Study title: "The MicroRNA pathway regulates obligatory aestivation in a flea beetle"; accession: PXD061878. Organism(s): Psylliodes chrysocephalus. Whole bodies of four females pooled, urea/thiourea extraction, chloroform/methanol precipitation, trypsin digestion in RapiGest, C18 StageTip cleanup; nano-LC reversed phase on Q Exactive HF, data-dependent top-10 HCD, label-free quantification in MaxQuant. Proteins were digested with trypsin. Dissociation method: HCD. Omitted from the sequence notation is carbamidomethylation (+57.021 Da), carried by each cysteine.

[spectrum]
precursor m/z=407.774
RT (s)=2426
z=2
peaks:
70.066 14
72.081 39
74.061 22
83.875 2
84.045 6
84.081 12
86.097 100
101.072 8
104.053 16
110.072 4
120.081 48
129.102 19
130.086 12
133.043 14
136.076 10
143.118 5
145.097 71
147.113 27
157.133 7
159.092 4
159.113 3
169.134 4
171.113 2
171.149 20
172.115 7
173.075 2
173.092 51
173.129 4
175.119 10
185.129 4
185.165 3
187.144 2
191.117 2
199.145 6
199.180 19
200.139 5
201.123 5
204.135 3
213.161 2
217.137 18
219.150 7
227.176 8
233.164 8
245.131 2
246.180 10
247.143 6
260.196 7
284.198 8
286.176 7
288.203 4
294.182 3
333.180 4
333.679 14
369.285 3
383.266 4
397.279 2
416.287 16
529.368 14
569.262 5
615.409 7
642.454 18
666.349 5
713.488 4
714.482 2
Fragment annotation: 147.11 is y1, 246.18 is y2, 416.29 is y4, 529.37 is y5, 642.45 is y6, 713.49 is y7, 173.09 is b2, 286.18 is b3, 129.10 is y1-H2O, 130.09 is y1-NH3, 74.06 is a1, 145.10 is a2, 143.12 is LG-CO internal, 157.13 is AL-CO internal, 171.11 is LG internal, 185.13 is AL internal, 185.17 is LV-CO internal, 199.18 is LL-CO internal, 213.16 is LV internal, 227.18 is LL internal, 284.20 is LLG internal, 383.27 is LGLV internal, 397.28 is LLGL internal, 72.08 is imm V, 84.08 is imm K-NH3, 86.10 is imm L/I
Candidate sequences:
* TALLGLVK, 0.99
Modifications: none
Bond coverage: 6 of 7
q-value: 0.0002
Protein's organism: Psylliodes chrysocephalus
Neutral mass: 813.533 Da